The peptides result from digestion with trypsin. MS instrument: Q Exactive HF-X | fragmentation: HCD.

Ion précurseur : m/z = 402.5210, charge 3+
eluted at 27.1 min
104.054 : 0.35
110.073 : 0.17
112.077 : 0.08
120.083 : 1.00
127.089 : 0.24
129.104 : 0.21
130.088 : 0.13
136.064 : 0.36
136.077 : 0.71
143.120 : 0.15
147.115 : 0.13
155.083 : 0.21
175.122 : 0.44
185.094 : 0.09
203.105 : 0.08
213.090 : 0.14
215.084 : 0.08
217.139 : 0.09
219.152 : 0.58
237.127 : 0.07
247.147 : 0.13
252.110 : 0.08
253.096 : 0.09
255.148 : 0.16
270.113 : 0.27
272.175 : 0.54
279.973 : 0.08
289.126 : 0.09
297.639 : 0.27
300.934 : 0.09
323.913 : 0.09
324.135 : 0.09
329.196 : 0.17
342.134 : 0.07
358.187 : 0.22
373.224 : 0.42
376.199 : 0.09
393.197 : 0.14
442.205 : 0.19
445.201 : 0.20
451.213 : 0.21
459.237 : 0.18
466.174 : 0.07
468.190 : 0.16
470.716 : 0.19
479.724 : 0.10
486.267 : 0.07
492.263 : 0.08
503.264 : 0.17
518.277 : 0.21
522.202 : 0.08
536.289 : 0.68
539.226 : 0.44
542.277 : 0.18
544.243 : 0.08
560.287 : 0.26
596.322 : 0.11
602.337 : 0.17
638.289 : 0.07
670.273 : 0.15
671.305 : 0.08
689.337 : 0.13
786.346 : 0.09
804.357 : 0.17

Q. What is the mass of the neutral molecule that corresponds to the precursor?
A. By the relation M = (m/z − 1.00728) × 3, M is 1204.541 Da.

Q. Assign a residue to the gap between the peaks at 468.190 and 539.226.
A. Between the peaks lies a gap of 71.036, matching alanine (A), for which the residue mass is 71.037.

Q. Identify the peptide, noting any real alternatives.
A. TNHDAMYTPR (99%)

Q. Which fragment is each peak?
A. {"y1": 175.12, "y2": 272.18, "y3": 373.22, "y4": 536.29, "b4": 468.19, "b5": 539.23, "b5²⁺": 270.11, "b6": 670.27, "y2-NH3": 255.15, "y4-H2O": 518.28, "y9-NH3²⁺": 544.24, "b5-NH3": 522.20, "int HDA": 324.14, "immonium M": 104.05, "immonium H": 110.07, "immonium Y": 136.08}

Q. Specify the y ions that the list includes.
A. y1, y2, y3 and y4.

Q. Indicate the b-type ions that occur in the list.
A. b4, b5 and b6.